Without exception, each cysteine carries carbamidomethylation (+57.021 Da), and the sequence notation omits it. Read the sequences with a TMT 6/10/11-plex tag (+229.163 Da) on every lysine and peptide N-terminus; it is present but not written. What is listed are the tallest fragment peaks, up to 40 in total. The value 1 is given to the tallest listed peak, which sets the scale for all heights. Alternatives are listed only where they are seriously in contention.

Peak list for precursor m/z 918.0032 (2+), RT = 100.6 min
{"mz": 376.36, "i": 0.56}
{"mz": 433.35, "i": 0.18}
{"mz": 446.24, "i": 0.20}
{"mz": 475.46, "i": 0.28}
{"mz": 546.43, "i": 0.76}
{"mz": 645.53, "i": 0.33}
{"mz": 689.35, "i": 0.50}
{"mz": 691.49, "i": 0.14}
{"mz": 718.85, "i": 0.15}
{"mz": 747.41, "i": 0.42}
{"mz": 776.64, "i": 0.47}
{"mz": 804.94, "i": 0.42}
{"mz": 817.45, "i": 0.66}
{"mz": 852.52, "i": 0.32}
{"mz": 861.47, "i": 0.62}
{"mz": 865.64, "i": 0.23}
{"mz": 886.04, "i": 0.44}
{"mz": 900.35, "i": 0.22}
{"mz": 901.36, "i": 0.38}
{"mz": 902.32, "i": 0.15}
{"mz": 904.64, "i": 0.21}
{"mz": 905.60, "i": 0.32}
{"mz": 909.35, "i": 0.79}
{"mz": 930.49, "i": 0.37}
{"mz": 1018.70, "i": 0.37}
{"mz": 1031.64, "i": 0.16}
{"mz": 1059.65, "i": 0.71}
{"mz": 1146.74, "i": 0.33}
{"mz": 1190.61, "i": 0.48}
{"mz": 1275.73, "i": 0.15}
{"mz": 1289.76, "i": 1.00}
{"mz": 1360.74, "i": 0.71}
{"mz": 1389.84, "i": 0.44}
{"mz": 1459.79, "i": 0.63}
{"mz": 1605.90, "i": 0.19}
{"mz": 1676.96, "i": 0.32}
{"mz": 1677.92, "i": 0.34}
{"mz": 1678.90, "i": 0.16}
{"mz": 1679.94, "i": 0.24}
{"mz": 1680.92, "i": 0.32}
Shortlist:
#1 SENEQIEMVAVK | very high
PTMs: only the fixed ones
Calculated mass: 1833.9912 Da
Intensity explained: 65%
From protein: NEDD4-binding protein 2 (N4BP2, Q86UW6)
Protein positions: 698-709
Peak labels:
{"mz": 376.36, "i": 0.56} (y1)
{"mz": 433.35, "i": 0.18} (n/a)
{"mz": 446.24, "i": 0.20} (b2)
{"mz": 475.46, "i": 0.28} (y2)
{"mz": 546.43, "i": 0.76} (y3)
{"mz": 645.53, "i": 0.33} (y4)
{"mz": 689.35, "i": 0.50} (b4)
{"mz": 691.49, "i": 0.14} (n/a)
{"mz": 718.85, "i": 0.15} (n/a)
{"mz": 747.41, "i": 0.42} (n/a)
{"mz": 776.64, "i": 0.47} (y5)
{"mz": 804.94, "i": 0.42} (n/a)
{"mz": 817.45, "i": 0.66} (b5)
{"mz": 852.52, "i": 0.32} (n/a)
{"mz": 861.47, "i": 0.62} (n/a)
{"mz": 865.64, "i": 0.23} (n/a)
{"mz": 886.04, "i": 0.44} (n/a)
{"mz": 900.35, "i": 0.22} (n/a)
{"mz": 901.36, "i": 0.38} (n/a)
{"mz": 902.32, "i": 0.15} (n/a)
{"mz": 904.64, "i": 0.21} (n/a)
{"mz": 905.60, "i": 0.32} (y6)
{"mz": 909.35, "i": 0.79} (precursor-H2O(2+))
{"mz": 930.49, "i": 0.37} (b6)
{"mz": 1018.70, "i": 0.37} (y7)
{"mz": 1031.64, "i": 0.16} (a7)
{"mz": 1059.65, "i": 0.71} (b7)
{"mz": 1146.74, "i": 0.33} (y8)
{"mz": 1190.61, "i": 0.48} (b8)
{"mz": 1275.73, "i": 0.15} (y9)
{"mz": 1289.76, "i": 1.00} (b9)
{"mz": 1360.74, "i": 0.71} (b10)
{"mz": 1389.84, "i": 0.44} (y10)
{"mz": 1459.79, "i": 0.63} (b11)
{"mz": 1605.90, "i": 0.19} (n/a)
{"mz": 1676.96, "i": 0.32} (n/a)
{"mz": 1677.92, "i": 0.34} (n/a)
{"mz": 1678.90, "i": 0.16} (n/a)
{"mz": 1679.94, "i": 0.24} (n/a)
{"mz": 1680.92, "i": 0.32} (n/a)

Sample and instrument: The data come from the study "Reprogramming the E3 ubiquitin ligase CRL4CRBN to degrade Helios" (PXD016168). This one is from Homo sapiens. The sample: run type: fraction series; strain: Jurkat; material: cells; health: T-cell acute lymphoblastic leukemia cell line; time: 4 hours; tmt channels: vehicle (DMSO) x3, ALV1 1 µM, ALV2 1 µM; fraction: 13. The digest was prepared with trypsin. Note that the data were acquired on Orbitrap Fusion Lumos with CID fragmentation. Fragment tolerance: 0.5 m/z.